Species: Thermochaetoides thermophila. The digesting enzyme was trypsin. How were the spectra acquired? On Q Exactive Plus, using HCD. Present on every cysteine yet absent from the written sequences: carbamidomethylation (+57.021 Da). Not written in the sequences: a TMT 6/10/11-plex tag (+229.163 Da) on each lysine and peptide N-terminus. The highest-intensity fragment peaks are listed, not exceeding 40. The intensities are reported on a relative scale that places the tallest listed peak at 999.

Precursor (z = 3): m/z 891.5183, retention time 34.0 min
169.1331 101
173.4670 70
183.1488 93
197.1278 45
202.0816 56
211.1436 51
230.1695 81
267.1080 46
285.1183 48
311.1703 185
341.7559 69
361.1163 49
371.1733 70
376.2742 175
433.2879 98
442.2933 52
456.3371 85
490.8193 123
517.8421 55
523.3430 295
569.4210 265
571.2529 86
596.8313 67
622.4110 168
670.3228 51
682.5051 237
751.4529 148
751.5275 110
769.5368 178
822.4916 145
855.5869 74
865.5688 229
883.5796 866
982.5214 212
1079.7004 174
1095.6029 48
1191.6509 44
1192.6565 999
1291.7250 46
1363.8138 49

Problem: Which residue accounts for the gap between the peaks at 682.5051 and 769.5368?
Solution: The difference is 87.0317, which corresponds to serine (S), residue mass 87.0320.

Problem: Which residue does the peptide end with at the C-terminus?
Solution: Lysine, i.e. K.

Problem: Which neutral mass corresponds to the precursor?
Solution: Subtract 1.00728 from the m/z and multiply the result by 3: 2671.533 Da.

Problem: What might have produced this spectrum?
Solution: ILIISNPVNSTVPICAEVFK [confident]

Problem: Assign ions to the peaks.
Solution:
* 169.1331 = int. PV-CO
* 183.1488 = int. PI-CO
* 197.1278 = int. PV
* 202.0816 = int. SN
* 211.1436 = int. PI
* 230.1695 = intact tag
* 311.1703 = int. NPV
* 361.1163 = int. CAE
* 371.1733 = int. PIC
* 376.2742 = y1
* 456.3371 = b2
* 523.3430 = y2
* 569.4210 = b3
* 571.2529 = int. PICAE
* 596.8313 = y8^2+
* 622.4110 = y3
* 670.3228 = int. PICAEV
* 682.5051 = b4
* 751.4529 = y4
* 751.5275 = b5-H2O
* 769.5368 = b5
* 822.4916 = y5
* 855.5869 = a6
* 865.5688 = b6-H2O
* 883.5796 = b6
* 982.5214 = y6
* 1079.7004 = b8
* 1095.6029 = y7
* 1192.6565 = y8
* 1291.7250 = y9
* 1363.8138 = b11-H2O